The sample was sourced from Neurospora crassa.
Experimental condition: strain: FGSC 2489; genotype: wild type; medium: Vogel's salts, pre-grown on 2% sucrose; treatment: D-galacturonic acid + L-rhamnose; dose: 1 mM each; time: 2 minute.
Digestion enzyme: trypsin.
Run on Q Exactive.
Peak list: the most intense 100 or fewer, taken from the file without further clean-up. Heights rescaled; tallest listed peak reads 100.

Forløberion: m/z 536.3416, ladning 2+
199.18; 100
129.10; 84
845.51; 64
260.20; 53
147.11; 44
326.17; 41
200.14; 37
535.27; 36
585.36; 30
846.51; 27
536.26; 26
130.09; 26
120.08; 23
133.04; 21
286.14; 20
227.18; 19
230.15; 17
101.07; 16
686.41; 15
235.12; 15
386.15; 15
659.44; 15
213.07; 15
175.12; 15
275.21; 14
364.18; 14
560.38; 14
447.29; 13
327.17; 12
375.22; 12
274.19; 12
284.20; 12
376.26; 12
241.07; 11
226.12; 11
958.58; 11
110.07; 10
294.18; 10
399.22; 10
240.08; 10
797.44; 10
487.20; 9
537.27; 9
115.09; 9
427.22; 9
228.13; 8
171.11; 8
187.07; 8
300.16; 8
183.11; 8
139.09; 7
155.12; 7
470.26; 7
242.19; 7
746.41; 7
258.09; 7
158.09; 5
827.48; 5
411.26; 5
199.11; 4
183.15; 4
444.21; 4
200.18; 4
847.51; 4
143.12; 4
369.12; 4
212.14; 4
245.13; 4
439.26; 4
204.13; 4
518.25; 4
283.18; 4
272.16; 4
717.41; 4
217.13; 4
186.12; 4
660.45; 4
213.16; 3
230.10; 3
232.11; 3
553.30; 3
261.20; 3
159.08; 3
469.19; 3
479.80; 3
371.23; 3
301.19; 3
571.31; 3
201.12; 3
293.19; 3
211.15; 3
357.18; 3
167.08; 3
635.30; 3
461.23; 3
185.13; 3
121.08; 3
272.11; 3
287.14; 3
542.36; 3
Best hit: LLGEVLATKK
Conf.: high, 99%
PTMs: none; Chemical formula: C49H90N12O14; Error: -1.2 ppm; Intensity explained: 42%; Backbone bonds with an ion: 9 of 9; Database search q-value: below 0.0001; Protein: Ran GTPase activating protein 1 (NCU03207, Q7SGW2); Neutral mass: 1070.669 Da; Stretches of unproven order: none
Identified fragments: 129.10 y1-18, 130.09 y1-17, 147.11 y1, 199.18 a2, 200.18 a2 13C, 227.18 b2, 275.21 y2, 283.18 internal ATK-18, 284.20 b3, 286.14 internal GEV, 287.14 internal GEV 13C, 300.16 internal LGE, 301.19 internal ATK, 376.26 y3, 399.22 internal LGEV, 447.29 y4, 479.80 y9(2+), 542.36 y5-18, 560.38 y5, 659.44 y6, 660.45 y6 13C, 845.51 y8, 846.51 y8 13C, 847.51 y8 13C2, 958.58 y9